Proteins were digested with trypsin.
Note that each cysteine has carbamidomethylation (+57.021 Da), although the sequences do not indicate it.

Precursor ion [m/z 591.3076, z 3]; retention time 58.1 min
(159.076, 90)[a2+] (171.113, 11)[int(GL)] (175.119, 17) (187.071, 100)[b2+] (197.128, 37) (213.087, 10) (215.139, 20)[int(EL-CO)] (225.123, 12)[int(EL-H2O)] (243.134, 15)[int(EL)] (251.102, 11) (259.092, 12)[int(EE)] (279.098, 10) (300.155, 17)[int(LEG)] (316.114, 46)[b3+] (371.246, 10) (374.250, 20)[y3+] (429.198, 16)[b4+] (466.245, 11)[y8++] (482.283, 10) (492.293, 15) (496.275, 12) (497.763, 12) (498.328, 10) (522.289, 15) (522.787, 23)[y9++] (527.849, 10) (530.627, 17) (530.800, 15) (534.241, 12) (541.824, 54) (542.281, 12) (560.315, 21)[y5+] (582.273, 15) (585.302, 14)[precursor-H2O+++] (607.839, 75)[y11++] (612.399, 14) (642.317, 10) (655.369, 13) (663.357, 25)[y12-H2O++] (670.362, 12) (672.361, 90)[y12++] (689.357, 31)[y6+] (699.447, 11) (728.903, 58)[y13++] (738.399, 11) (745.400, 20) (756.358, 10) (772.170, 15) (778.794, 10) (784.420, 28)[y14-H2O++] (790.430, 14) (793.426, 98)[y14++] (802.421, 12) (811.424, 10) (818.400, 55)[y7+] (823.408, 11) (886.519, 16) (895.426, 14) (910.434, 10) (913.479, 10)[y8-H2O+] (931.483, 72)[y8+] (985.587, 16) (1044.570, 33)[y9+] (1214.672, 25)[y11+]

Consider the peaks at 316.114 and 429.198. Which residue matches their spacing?
Measured gap 113.084 versus residue mass 113.084: a match to leucine or isoleucine (L/I).

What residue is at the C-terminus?
Lysine, symbol K.

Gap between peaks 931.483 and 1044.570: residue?
The match is leucine or isoleucine (L/I): gap 113.087, residue mass 113.084.

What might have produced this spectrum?
1) GEELEGLLLEEADARK | almost certain